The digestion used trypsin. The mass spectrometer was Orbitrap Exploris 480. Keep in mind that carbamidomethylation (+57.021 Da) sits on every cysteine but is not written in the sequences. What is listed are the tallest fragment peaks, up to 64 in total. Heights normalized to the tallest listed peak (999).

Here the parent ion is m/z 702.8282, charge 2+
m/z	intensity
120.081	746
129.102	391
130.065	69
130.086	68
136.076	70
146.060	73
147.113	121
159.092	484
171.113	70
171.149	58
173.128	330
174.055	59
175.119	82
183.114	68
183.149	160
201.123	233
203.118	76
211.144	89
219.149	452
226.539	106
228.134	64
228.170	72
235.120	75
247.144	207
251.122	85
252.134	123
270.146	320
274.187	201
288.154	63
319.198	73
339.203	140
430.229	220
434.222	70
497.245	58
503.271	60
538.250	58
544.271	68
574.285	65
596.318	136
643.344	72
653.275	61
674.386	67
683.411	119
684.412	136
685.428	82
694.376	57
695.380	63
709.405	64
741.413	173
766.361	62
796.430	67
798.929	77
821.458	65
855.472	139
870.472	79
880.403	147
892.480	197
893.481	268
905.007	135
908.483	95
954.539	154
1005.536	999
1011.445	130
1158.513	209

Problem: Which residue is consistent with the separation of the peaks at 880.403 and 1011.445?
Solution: Difference 131.042, in line with methionine (M) (residue mass 131.040).

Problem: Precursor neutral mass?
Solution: With 1.00728 as the proton mass, (m/z − 1.00728) × 2 = 1403.642 Da.

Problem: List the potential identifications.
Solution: FVFMNLDDFEK - confident, 99%

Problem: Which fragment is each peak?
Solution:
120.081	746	Imm-F
129.102	391	y1-H2O
130.065	69	n/a
130.086	68	y1-NH3
136.076	70	n/a
146.060	73	n/a
147.113	121	y1
159.092	484	n/a
171.113	70	n/a
171.149	58	n/a
173.128	330	n/a
174.055	59	n/a
175.119	82	n/a
183.114	68	n/a
183.149	160	n/a
201.123	233	n/a
203.118	76	n/a
211.144	89	n/a
219.149	452	a2
226.539	106	n/a
228.134	64	n/a
228.170	72	n/a
235.120	75	n/a
247.144	207	b2
251.122	85	n/a
252.134	123	n/a
270.146	320	n/a
274.187	201	n/a
288.154	63	n/a
319.198	73	n/a
339.203	140	n/a
430.229	220	n/a
434.222	70	n/a
497.245	58	n/a
503.271	60	n/a
538.250	58	y4
544.271	68	n/a
574.285	65	n/a
596.318	136	n/a
643.344	72	n/a
653.275	61	y5
674.386	67	n/a
683.411	119	n/a
684.412	136	n/a
685.428	82	n/a
694.376	57	n/a
695.380	63	n/a
709.405	64	n/a
741.413	173	n/a
766.361	62	y6
796.430	67	n/a
798.929	77	n/a
821.458	65	n/a
855.472	139	n/a
870.472	79	n/a
880.403	147	y7
892.480	197	n/a
893.481	268	n/a
905.007	135	n/a
908.483	95	n/a
954.539	154	n/a
1005.536	999	n/a
1011.445	130	y8
1158.513	209	y9

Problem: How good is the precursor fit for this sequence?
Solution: theoretical_mz=702.8288; error=-0.9 ppm.

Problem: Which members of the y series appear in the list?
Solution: y1, y4, y5, y6, y7, y8 and y9.

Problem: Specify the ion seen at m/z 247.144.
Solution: m/z 247.144 = b2; the first 2 residues (FV), charge 1+.